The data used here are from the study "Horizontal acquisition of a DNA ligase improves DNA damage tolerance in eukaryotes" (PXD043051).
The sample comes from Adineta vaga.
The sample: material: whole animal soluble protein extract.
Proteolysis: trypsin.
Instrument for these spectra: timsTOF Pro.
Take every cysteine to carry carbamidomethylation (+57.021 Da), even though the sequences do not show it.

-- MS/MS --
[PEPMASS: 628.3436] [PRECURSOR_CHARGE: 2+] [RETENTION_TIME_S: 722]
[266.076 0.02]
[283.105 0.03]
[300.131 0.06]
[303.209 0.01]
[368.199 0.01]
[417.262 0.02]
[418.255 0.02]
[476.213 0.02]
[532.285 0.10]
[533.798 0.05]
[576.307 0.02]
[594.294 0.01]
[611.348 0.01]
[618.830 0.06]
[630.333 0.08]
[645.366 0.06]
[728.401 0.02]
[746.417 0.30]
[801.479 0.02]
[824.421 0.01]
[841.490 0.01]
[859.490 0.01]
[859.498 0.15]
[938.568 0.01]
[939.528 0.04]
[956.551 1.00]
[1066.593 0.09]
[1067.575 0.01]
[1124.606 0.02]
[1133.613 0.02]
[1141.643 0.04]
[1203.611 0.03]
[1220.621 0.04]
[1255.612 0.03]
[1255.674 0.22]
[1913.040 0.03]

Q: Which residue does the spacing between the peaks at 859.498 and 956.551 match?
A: Observed difference: 97.053. Matching residue: proline (P). Residue mass: 97.053.

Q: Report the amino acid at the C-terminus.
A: The residue is arginine (R).

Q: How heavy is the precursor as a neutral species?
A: M = (m/z − 1.00728) × 2 = 1254.673 Da.

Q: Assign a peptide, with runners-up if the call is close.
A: NGQPLTIDNKR
Confidence: 0.99

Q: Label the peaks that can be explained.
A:
- 956.551: y8
- 746.417: y6
- 1255.674: p
- 859.498: y7
- 532.285: y4
- 1066.593: y9-H2O
- 645.366: y5
- 300.131: b3
- 533.798: y9-H2O 2+
- 939.528: y8-NH3
- 1141.643: y10
- 283.105: b3-NH3
- 1124.606: y10-NH3
- 728.401: y6-H2O
- 417.262: y3
- 303.209: y2
- 841.490: y7-H2O
- 1067.575: y9-NH3
- 594.294: b6-NH3

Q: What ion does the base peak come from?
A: m/z 956.551: y8, the last 8 residues (PLTIDNKR), charge 1+.

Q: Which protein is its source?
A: Ig-like domain-containing protein (XAT740_LOCUS19647, A0A814QZZ7, Adineta ricciae), residues 4922 to 4932 (other genes whose proteins hold it: 2).

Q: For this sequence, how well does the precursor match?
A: The calculated m/z comes out at 628.3413, for an error of +3.7 ppm.